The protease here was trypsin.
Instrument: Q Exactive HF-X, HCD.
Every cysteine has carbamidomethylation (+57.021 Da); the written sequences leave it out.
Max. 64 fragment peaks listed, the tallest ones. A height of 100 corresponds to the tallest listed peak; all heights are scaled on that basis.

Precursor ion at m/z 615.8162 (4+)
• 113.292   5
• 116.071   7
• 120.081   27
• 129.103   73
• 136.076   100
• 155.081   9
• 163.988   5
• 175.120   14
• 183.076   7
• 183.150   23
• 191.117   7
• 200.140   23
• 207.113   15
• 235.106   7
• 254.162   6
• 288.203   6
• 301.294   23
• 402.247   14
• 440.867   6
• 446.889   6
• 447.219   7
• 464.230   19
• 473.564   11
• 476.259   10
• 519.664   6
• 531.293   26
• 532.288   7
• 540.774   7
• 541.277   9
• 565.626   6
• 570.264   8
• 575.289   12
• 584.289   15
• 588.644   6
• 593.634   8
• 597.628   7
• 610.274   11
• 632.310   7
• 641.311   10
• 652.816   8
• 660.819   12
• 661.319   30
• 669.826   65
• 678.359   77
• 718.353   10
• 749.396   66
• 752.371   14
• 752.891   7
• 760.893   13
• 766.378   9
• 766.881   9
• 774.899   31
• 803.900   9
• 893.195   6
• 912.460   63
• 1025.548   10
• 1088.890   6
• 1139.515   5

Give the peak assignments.
- immonium Y, 136.076
- y5+, 678.359
- y6+, 749.396
- b13++, 669.826
- y7+, 912.460
- b15++, 774.899
- y5-NH3+, 661.319
- immonium F, 120.081
- y4+, 531.293
- b2+, 200.140
- b11++, 584.289
- int(YA-CO), 207.113
- y3+, 402.247
- y1+, 175.120
- b13-H2O++, 660.819
- b11-H2O++, 575.289
- b14++, 718.353
- y8+, 1025.548
- b9++, 476.259
- b12++, 641.311
- b15-NH3++ isotope, 766.881
- b15-NH3++, 766.378
- int(GP), 155.081
- b10++ isotope, 541.277
- b12-H2O++, 632.310
- int(YA), 235.106
- b10++, 540.774
- y2+, 288.203
- b13+++, 446.889
- int(PR), 254.162

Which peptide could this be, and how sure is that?
1. AKPRPNSAEESNGPIYAFENLR 0.99

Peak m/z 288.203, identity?
mz=288.203; ion=y2+; description=the last 2 residues (LR), charge 1+

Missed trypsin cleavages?
None present.